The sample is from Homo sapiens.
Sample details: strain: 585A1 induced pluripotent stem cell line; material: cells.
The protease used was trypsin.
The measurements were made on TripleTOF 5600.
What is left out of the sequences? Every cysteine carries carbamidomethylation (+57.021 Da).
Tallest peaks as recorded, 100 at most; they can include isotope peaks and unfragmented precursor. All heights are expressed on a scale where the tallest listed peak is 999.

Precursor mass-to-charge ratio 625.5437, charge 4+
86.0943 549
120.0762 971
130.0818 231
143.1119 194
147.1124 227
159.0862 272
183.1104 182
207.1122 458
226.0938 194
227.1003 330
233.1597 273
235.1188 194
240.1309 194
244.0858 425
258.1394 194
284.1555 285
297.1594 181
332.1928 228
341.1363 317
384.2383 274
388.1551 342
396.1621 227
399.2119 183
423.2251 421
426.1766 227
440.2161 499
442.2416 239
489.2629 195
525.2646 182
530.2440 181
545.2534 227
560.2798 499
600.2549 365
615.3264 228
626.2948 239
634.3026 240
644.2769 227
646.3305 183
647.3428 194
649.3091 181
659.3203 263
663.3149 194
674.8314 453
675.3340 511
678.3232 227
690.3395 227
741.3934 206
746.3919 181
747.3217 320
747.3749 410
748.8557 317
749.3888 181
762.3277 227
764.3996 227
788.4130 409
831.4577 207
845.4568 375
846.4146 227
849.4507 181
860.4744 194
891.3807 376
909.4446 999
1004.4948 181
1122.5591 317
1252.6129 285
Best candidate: ICTICNELFPENVYSVHFEK
Assignment confidence: 90%
Close rivals: none
Modifications: only the fixed ones; Formula: C112H167N27O34S2; Matched intensity: 27%; Taxon: Homo sapiens; Neutral mass: 2498.146 Da; Order not fixed by the main ion series: I1-N6, L8-F9, P10-E11, N12-V13, S15-V16, F18-E19
Peak identities: 86.09 (Imm-L/I), 147.11 (y1), 423.23 (y3), 440.22 (int PENV), 560.28 (y4), 674.83 (y11++), 675.33 (y11++ M+1), 746.39 (y6), 762.33 (b6), 891.38 (b7), 909.44 (y7), 1122.56 (y9)